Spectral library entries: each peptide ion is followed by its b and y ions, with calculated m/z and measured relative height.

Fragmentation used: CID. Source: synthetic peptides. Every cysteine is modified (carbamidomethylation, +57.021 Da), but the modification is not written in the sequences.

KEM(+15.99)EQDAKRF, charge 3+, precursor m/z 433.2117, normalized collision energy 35
166.086 (1.0) y1 / 225.645 (2.0) y3(2+)
258.145 (1.0) b2 / 261.163 (100.0) y4(2+)
318.677 (3.0) y5(2+) / 322.187 (6.0) y2
382.706 (14.0) y6(2+) / 389.158 (2.0) b6(2+)
405.180 (1.0) b3 / 447.227 (1.0) y7(2+)
450.282 (10.0) y3 / 488.724 (4.0) b8(2+)
520.745 (8.0) y8(2+) / 521.319 (12.0) y4
534.223 (6.0) b4 / 585.266 (21.0) y9(2+)
636.346 (5.0) y5 / 777.308 (17.0) b6

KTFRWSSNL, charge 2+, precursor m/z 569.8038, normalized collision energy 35
230.150 (3.8) b2 / 246.145 (7.6) y2
333.177 (5.7) y3 / 403.719 (5.7) b6(2+)
420.209 (3.8) y4 / 447.235 (7.6) b7(2+)
455.233 (3.8) y7(2+) / 504.257 (54.7) b8(2+)
533.319 (18.9) b4 / 606.288 (5.7) y5
719.399 (11.3) b5 / 762.389 (11.3) y6
806.431 (15.1) b6 / 893.463 (11.3) b7
909.458 (47.2) y7 / 1007.506 (3.8) b8
1010.505 (100.0) y8

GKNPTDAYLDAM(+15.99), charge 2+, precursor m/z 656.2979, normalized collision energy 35
186.124 (2.0) b2 / 237.090 (23.0) y2
300.167 (13.0) b3 / 352.117 (28.0) y3
465.201 (67.0) y4 / 480.743 (6.0) b9(2+)
498.267 (13.0) b5 / 538.256 (2.0) b10(2+)
573.775 (7.0) b11(2+) / 613.294 (42.0) b6
628.265 (84.0) y5 / 684.331 (57.0) b7
699.302 (34.0) y6 / 814.329 (20.0) y7
847.394 (100.0) b8 / 915.376 (3.0) y8
960.479 (76.0) b9 / 1012.429 (42.0) y9
1075.505 (48.0) b10 / 1126.472 (22.0) y10
1146.543 (61.0) b11

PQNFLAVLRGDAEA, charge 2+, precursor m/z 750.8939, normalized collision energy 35
226.119 (5.0) b2 / 340.162 (8.0) b3
462.183 (2.0) y5 / 487.230 (12.0) b4
520.306 (4.0) b9(2+) / 548.817 (7.0) b10(2+)
581.317 (6.0) y11(2+) / 600.314 (15.0) b5
606.330 (25.0) b11(2+) / 618.284 (18.0) y6
638.338 (2.0) y12(2+) / 641.849 (12.0) b12(2+)
671.351 (10.0) b6 / 702.367 (5.0) y13(2+)
706.370 (100.0) b13(2+) / 731.368 (20.0) y7
770.420 (7.0) b7 / 830.437 (29.0) y8
883.504 (7.0) b8 / 901.474 (39.0) y9
1014.558 (25.0) y10 / 1039.605 (12.0) b9
1096.626 (2.0) b10 / 1161.626 (10.0) y11
1211.653 (5.0) b11 / 1275.669 (27.0) y12
1282.690 (5.0) b12 / 1403.728 (1.0) y13

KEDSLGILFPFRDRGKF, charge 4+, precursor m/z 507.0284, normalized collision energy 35
166.086 (2.4) y1 / 230.606 (3.7) b4(2+)
254.156 (1.2) y4(2+) / 315.658 (1.2) b6(2+)
341.523 (2.4) y8(3+) / 372.200 (2.4) b7(2+)
373.172 (2.4) b3 / 428.742 (52.4) b8(2+)
460.204 (9.8) b4 / 463.254 (1.2) y7(2+)
465.935 (17.1) y11(3+) / 511.780 (15.9) y8(2+)
551.647 (1.2) y14(3+) / 573.288 (11.0) b5
577.977 (1.2) b15(3+) / 585.314 (56.1) y9(2+)
620.676 (7.3) b16(3+) / 622.331 (1.2) y5
630.309 (41.5) b6 / 633.004 (11.0) y16(3+)
641.856 (100.0) y10(2+) / 698.398 (19.5) y11(2+)
726.909 (68.3) y12(2+) / 743.393 (28.1) b7
826.967 (1.2) y14(2+) / 856.477 (4.9) b8

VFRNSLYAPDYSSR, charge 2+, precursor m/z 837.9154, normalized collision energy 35
349.183 (2.0) y3 / 403.245 (5.0) b3
512.246 (88.0) y4 / 517.288 (2.0) b4
604.320 (2.0) b5 / 627.273 (1.0) y5
663.828 (3.0) b11(2+) / 707.344 (5.0) b12(2+)
714.847 (3.0) y12(2+) / 717.404 (3.0) b6
724.326 (17.0) y6 / 788.381 (2.0) y13(2+)
795.363 (15.0) y7 / 880.468 (10.0) b7
951.505 (21.0) b8 / 958.427 (15.0) y8
1071.510 (6.0) y9 / 1158.543 (7.0) y10
1163.584 (100.0) b10 / 1272.585 (13.0) y11
1326.648 (4.0) b11 / 1413.680 (2.0) b12
1500.712 (3.0) b13

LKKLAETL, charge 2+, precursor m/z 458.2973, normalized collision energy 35
132.102 (2.0) y1 / 233.150 (31.0) y2
242.186 (22.0) b2 / 342.226 (3.0) b6(2+)
362.192 (6.0) y3 / 370.281 (18.0) b3
392.750 (54.0) b7(2+) / 401.755 (50.0) y7(2+)
433.229 (4.0) y4 / 483.365 (19.0) b4
546.313 (8.0) y5 / 554.402 (17.0) b5
674.408 (100.0) y6 / 683.445 (37.0) b6
784.493 (18.0) b7 / 802.503 (18.0) y7

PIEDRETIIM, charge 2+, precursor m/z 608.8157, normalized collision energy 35
263.142 (21.2) y2 / 340.187 (3.0) b3
421.206 (6.1) b7(2+) / 455.214 (6.1) b4
477.274 (3.0) y4 / 477.748 (78.8) b8(2+)
534.290 (100.0) b9(2+) / 740.357 (3.0) b6
841.405 (9.1) b7 / 877.445 (3.0) y7
954.489 (81.8) b8 / 1006.487 (15.1) y8
1067.573 (18.2) b9

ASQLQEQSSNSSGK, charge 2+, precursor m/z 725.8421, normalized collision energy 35
204.134 (3.4) y2 / 287.135 (11.9) b3
291.166 (15.3) y3 / 378.198 (23.7) y4
400.219 (27.1) b4 / 492.241 (23.7) y5
528.278 (18.6) b5 / 579.273 (42.4) y6
646.807 (28.8) y12(2+) / 657.320 (37.3) b6
666.305 (76.3) y7 / 690.323 (8.5) y13(2+)
785.379 (32.2) b7 / 794.364 (71.2) y8
872.411 (28.8) b8 / 923.406 (100.0) y9
959.443 (10.2) b9 / 1051.465 (66.1) y10
1073.486 (8.5) b10 / 1160.518 (13.6) b11
1164.549 (33.9) y11 / 1247.550 (5.1) b12
1304.571 (3.4) b13

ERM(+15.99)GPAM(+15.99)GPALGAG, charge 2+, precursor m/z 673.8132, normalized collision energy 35
204.098 (1.0) y3 / 286.151 (3.0) b2
317.182 (7.0) y4 / 433.186 (26.0) b3
485.272 (12.0) y6 / 490.208 (3.0) b4
515.726 (5.0) b10(2+) / 542.293 (22.0) y7
572.268 (46.0) b11(2+) / 587.261 (6.0) b5
600.779 (34.0) b12(2+) / 609.292 (7.0) y13(2+)
636.297 (100.0) b13(2+) / 658.298 (6.0) b6
689.329 (6.0) y8 / 760.366 (1.0) y9
805.333 (14.0) b7 / 857.419 (4.0) y10
862.355 (5.0) b8 / 914.440 (4.0) y11
1030.444 (12.0) b10 / 1061.475 (5.0) y12
1143.529 (5.0) b11

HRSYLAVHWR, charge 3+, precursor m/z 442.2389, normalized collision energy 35
147.587 (2.0) b2(2+) / 175.119 (8.0) y1
191.103 (1.0) b3(2+) / 249.632 (49.0) y3(2+)
272.635 (9.0) b4(2+) / 294.167 (4.0) b2
299.166 (24.0) y4(2+) / 329.177 (26.0) b5(2+)
334.685 (17.0) y5(2+) / 361.198 (49.0) y2
364.696 (58.0) b6(2+) / 381.199 (2.0) b3
391.227 (5.0) y6(2+) / 414.230 (39.0) b7(2+)
472.759 (1.0) y7(2+) / 482.759 (27.0) b8(2+)
498.257 (100.0) y3 / 516.275 (5.0) y8(2+)
544.263 (16.0) b4 / 575.799 (5.0) b9(2+)
594.325 (8.0) y9(2+) / 597.326 (38.0) y4
657.347 (17.0) b5 / 668.363 (32.0) y5
728.384 (41.0) b6 / 781.447 (1.0) y6
827.452 (25.0) b7